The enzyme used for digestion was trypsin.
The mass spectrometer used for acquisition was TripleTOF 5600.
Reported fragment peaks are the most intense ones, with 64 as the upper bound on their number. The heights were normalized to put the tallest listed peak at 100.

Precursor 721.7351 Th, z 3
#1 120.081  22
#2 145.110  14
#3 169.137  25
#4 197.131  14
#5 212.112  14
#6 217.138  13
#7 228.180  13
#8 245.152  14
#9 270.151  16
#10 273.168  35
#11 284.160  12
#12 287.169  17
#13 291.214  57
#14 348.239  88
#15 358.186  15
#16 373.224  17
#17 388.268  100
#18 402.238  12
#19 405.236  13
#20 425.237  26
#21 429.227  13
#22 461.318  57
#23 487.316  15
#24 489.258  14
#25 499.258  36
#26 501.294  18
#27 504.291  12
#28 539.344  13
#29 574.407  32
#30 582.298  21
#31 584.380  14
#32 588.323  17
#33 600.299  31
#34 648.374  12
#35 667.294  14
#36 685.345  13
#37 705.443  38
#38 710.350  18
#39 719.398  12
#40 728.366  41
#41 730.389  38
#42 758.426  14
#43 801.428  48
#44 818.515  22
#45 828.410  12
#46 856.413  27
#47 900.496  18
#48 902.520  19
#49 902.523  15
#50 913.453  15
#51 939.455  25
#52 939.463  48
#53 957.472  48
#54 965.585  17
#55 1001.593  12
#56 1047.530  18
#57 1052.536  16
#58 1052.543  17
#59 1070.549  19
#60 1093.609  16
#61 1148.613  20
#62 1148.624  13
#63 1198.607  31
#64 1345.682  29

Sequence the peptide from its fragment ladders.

The neutral mass of the precursor (m/z 721.7351, 3+) is 2162.183 Da.

y-ion series, C-terminus onward, starting at 19.018 (water plus a proton):
y1 291.214: +272.196 = K(+144.10)
y2 348.239: +57.025 = G
y3 461.318: +113.079 = L/I
y4 574.407: +113.089 = L/I
y5 705.443: +131.036 = M
y6 818.515: +113.072 = L/I
y7 965.585: +147.070 = F
Step from the last y ion to MH+: 1197.61 = a gap (residues unknown)

b series from the N-terminal end, starting value H+ (1.007):
b1 273.168: +272.161 = Q with the terminal +144.10
b3 499.258: +226.090 = a gap that could be E + P
b4 600.299: +101.041 = T
b5 728.366: +128.067 = Q
b6 856.413: +128.047 = Q
b7 957.472: +101.059 = T
b8 1070.549: +113.077 = L/I
b9 1198.607: +128.058 = Q
b10 1345.682: +147.075 = F

These steps get as far as (itraq4)-Q(226.090 Da)TQQTLQFLMLLGK(itraq4), leaving the gaps open. L stands for leucine or isoleucine, which have the same mass.

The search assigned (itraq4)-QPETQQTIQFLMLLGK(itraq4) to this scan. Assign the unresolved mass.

226.090 = PE (calculated 226.095)
The peptide's calculated mass is 2162.201 Da.

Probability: 99%
Peak annotations: {"120.081": "F immonium", "145.110": "intact tag", "273.168": "b1", "291.214": "y1", "348.239": "y2", "461.318": "y3", "499.258": "b3", "574.407": "y4", "582.298": "b4-H2O", "600.299": "b4", "705.443": "y5", "710.350": "b5-H2O", "728.366": "b5", "818.515": "y6", "856.413": "b6", "939.463": "b7-H2O", "957.472": "b7", "965.585": "y7", "1052.543": "b8-H2O", "1070.549": "b8", "1198.607": "b9", "1345.682": "b10"}